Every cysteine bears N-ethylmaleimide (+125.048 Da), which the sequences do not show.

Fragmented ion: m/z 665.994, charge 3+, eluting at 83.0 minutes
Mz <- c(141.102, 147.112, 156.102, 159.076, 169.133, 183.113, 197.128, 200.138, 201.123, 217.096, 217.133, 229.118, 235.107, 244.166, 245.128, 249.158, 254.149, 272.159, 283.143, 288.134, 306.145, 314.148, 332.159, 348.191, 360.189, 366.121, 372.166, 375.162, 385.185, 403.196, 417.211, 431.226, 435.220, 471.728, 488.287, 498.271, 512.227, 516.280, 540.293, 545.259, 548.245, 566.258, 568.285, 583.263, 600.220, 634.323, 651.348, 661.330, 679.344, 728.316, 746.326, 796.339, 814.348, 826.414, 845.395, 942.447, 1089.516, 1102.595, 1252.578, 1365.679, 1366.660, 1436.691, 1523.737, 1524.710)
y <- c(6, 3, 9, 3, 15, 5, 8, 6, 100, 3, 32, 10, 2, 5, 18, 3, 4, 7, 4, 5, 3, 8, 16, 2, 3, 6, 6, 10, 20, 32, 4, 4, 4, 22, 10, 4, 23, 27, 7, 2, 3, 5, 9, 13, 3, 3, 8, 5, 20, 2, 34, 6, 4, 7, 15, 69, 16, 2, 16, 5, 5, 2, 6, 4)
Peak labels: {"147.112": "y1 +K", "512.227": "y3 +HC", "583.263": "y4 +A", "746.326": "y5 +Y", "845.395": "y6 +V", "942.447": "y7 +P", "471.728": "y7^2", "1089.516": "y8 +F", "545.259": "y8^2", "1252.578": "y9 +Y", "1436.691": "y11 +AI", "1523.737": "y12 +S", "229.118": "b2 +DI", "201.123": "a2", "159.076": "internal SA", "169.133": "internal PV-CO", "197.128": "internal PV", "217.096": "internal FS-H2O", "217.133": "internal PF-CO", "235.107": "internal FS", "245.128": "internal PF", "254.149": "internal SAI-H2O", "272.159": "internal SAI", "288.134": "internal FSA-H2O", "306.145": "internal FSA", "314.148": "internal PFS-H2O", "332.159": "internal PFS", "348.191": "internal AIY", "360.189": "internal PVY", "366.121": "internal HC", "372.166": "internal YAH", "403.196": "internal PFSA", "431.226": "internal PVYA", "435.220": "internal SAIY", "516.280": "internal PFSAI", "568.285": "internal PVYAH", "600.220": "internal YAHC", "679.344": "internal PFSAIY", "796.339": "internal PVYAHC"}
Peptide: DIPFSAIYFPVYAHCK, probability 99%
Monoisotopic mass: 1994.9601 Da | Explained intensity: 80% | Bonds covered: 11 of 15 | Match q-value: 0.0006 | Organism: Rattus norvegicus | Neutral mass: 1994.960 Da

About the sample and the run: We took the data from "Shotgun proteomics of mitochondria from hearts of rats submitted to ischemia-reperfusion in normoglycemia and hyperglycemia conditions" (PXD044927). Derived from Rattus norvegicus. Sample details: material: cardiac mitochondria; treatment: ex vivo ischemia-reperfusion; medium: hyperglycemic Krebs-Henseleit buffer. Proteins were subjected to digestion with trypsin. Instrument of acquisition: Q Exactive HF.